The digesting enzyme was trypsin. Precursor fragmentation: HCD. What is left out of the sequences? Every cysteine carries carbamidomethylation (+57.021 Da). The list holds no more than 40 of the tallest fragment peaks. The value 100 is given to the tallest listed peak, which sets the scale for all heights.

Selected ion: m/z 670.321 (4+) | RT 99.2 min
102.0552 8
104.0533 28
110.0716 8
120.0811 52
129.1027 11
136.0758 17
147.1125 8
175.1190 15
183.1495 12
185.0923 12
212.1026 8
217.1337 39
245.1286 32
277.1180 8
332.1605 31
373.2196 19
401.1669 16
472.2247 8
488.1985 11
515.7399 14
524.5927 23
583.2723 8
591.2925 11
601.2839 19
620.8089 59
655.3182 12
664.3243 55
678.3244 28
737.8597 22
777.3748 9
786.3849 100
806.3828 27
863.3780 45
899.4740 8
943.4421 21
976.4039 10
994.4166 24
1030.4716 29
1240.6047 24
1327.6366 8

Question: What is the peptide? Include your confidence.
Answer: SPSTDIFDMIPFSPISHQSSMPTR [secure]

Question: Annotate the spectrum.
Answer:
104.0533: immonium M
110.0716: immonium H
120.0811: immonium F
175.1190: y1
185.0923: b2
217.1337: internal PF-CO
245.1286: internal PF
332.1605: internal PFS
373.2196: y3
401.1669: internal PSTD
472.2247: y8^2+
488.1985: b5
515.7399: y9^2+
524.5927: y14^3+
583.2723: b6-H2O
591.2925: y5
601.2839: b6
620.8089: y11^2+
655.3182: y12-H2O^2+
664.3243: y12^2+
678.3244: y6
737.8597: y13^2+
777.3748: y14-H2O^2+
786.3849: y14^2+
806.3828: y7
863.3780: b8
943.4421: y8
976.4039: b9-H2O
994.4166: b9
1030.4716: y9
1240.6047: y11
1327.6366: y12

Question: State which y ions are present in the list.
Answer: y1, y3, y5, y6, y7, y8, y9, y11, y12, y13 and y14.